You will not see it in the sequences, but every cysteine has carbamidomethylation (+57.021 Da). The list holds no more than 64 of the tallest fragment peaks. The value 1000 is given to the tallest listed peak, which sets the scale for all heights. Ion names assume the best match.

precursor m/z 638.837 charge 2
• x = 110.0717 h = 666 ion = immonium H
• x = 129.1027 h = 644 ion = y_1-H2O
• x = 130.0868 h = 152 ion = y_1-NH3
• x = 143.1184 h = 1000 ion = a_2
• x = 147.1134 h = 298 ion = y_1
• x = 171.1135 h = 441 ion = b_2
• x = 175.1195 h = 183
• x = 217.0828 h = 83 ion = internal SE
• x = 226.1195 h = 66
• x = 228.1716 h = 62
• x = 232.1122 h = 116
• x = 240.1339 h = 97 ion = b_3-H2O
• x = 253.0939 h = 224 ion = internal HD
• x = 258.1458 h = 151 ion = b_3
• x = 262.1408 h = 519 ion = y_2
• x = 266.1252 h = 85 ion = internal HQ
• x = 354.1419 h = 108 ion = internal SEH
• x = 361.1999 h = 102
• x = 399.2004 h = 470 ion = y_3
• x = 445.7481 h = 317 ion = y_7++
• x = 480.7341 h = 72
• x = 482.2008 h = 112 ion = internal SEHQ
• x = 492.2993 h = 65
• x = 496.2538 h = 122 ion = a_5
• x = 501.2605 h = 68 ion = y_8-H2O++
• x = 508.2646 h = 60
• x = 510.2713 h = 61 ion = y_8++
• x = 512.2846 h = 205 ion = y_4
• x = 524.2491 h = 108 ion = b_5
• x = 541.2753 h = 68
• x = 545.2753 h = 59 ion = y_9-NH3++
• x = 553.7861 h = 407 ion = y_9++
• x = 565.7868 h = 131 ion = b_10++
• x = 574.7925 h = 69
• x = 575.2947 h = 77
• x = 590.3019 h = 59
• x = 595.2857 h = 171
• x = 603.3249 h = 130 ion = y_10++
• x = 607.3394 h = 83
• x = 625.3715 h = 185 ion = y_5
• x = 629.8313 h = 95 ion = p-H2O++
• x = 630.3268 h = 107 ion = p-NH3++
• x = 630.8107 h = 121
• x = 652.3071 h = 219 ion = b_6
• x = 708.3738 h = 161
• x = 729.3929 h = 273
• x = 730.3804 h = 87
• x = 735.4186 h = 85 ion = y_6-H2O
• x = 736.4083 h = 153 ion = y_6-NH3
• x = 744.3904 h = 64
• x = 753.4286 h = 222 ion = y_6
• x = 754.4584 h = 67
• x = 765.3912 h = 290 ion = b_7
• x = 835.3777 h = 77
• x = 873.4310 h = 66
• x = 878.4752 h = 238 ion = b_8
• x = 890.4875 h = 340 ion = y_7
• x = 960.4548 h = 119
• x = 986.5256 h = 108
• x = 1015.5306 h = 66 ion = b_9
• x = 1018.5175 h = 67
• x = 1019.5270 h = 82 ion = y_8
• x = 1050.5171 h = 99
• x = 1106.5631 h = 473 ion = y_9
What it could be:
  AVSEHQLLHDK | 0.99
Molecular formula: C55H89N17O18 | Bond coverage: 10 of 10 | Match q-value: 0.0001 | Source protein: Parathyroid hormone-related protein (PTHLH, P12272) | Protein positions: 37-47 | Taxon: Homo sapiens

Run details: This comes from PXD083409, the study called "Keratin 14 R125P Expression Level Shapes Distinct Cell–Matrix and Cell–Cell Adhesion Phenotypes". Sample organism: Homo sapiens. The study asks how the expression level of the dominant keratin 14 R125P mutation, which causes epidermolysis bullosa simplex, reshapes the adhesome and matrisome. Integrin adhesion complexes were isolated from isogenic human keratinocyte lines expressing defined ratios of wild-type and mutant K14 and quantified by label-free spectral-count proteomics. Recorded for this sample: material: integrin adhesion complexes from keratinocytes; time: 72 h culture; extract: DTBP-crosslinked integrin adhesion complex isolation, in-gel trypsin digestion. The proteins underwent trypsin digestion. Acquisition instrument: Q Exactive HF.